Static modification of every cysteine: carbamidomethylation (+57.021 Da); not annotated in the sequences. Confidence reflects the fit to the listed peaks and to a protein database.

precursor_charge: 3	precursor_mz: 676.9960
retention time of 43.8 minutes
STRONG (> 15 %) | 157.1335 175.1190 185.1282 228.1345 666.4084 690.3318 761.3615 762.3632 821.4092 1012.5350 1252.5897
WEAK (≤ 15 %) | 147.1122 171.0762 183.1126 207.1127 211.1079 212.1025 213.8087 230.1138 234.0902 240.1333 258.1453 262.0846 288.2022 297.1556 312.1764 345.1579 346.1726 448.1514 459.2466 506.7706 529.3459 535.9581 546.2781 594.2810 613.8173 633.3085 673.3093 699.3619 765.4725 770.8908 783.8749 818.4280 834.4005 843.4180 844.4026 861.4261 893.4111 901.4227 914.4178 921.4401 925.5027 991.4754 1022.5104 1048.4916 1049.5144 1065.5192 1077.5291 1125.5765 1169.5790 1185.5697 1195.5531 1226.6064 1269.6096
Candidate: [Carbamyl]-ALCTGEKGFGFKGSSFHR
Est. probability: 75%
Next best: another sequence or form 25%
Precursor neutral mass: 2027.966 Da
Peak annotations: 175.12 (y1), 228.13 (b2), 234.09 (CT-28 internal), 240.13 (EK-18 internal), 258.15 (EK internal), 262.08 (CT internal), 312.18 (y2), 448.15 (CTGE internal), 459.25 (y3), 546.28 (y4), 633.31 (y5), 673.31 (y6-17), 690.33 (y6), 770.89 (y14^2), 818.43 (y7), 821.41 (y15^2), 901.42 (y16^2), 1022.51 (y9), 1169.58 (y10), 1226.61 (y11)

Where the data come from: Sample origin: Dreissena polymorpha. The digest was prepared with trypsin. Analysis was carried out on Q Exactive HF.